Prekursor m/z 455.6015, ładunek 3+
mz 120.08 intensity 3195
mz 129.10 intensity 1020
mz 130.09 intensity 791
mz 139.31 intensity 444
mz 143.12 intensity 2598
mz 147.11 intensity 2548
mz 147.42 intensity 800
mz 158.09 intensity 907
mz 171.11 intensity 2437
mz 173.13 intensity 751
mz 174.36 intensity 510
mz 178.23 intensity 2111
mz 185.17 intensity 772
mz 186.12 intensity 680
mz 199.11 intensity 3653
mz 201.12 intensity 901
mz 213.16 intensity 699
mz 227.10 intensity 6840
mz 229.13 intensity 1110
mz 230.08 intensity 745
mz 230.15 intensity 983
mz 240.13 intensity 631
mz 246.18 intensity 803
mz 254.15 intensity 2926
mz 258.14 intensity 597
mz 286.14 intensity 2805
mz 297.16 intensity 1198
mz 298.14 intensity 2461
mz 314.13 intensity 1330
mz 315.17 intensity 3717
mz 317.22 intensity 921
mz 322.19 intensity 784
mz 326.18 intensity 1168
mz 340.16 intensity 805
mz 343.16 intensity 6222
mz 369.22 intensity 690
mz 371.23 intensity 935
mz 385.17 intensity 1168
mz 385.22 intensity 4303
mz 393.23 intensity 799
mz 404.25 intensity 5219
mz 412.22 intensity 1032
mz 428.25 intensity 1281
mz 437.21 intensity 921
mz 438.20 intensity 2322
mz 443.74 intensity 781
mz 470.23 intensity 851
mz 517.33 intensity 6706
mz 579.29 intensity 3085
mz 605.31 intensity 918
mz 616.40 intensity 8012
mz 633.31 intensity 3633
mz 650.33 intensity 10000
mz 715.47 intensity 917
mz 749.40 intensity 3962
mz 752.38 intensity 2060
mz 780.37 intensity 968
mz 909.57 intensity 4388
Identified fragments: 147.11 y1, 246.18 y2, 317.22 y3, 404.25 y4, 517.33 y5, 616.40 y6, 715.47 y7, 322.19 b3, 393.23 b4, 579.29 b6, 650.33 b7, 749.40 b8, 129.10 y1-H2O, 130.09 y1-NH3, 633.31 b7-NH3, 240.13 internal SAV-H2O, 258.14 internal SAV, 371.23 internal VLSA
Assignment: LAHAN[+0.9840]AAVVLSAVK, very likely, 95%
Molecular formula: C61H105N17O18; Calculated monoisotopic mass: 1363.7824 Da; Neutral mass: 1363.783 Da; Order not fixed by the main ion series: L1-H3, N5-A6

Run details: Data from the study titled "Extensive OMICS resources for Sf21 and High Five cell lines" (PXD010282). The study covers Spodoptera frugiperda and Trichoplusia ni. Experimental condition: strain: High Five; material: cells; extract: tryptic peptides, high pH reversed-phase prefractionated; method: MaxQuant Andromeda peak list, HCD FTMS. Peptides were produced with trypsin as the protease. Where isotope peaks gave a fragment's charge, it was converted to its singly charged m/z.